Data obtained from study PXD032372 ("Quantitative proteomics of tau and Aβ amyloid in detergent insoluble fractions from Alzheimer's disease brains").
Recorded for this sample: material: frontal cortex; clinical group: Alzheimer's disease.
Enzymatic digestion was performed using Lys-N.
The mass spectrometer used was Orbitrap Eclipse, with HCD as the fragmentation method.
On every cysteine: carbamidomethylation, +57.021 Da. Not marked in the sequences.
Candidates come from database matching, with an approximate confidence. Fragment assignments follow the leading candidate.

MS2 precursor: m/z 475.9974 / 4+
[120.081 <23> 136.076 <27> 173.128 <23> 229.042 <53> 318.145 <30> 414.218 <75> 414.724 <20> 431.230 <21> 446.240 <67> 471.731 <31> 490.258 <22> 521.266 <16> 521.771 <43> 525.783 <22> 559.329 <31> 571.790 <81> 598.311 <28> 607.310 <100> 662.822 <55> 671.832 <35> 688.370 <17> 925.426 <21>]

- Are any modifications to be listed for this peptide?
  No, there is none to report.

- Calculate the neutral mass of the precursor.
  Neutral mass: 1899.960 Da; formula: (m/z − 1.00728) × 4.

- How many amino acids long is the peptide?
  It contains 15 residues.

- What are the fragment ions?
  - 414.22: y5^2
- 471.73: y6^2 +D
- 521.27: y7^2 +V
- 571.79: y8^2 +T
- 607.31: y9^2 +A
- 671.83: y10^2 +E
- 446.24: b4
- 559.33: b5 +L
- 688.37: b6 +E
- 925.43: y6-17
- 598.31: y9-18^2
- 662.82: y10-18^2
- 318.15: int. PGY
- 431.23: int. PGYL
- 490.26: int. WFR
- 120.08: imm. F
- 136.08: imm. Y

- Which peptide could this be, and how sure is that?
  #1 KPGYLEATVDWFRRY - high, 99%

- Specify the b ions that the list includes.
  b4, b5 and b6.

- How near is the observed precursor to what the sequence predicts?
  -1.4 ppm, based on a calculated m/z of 475.9981.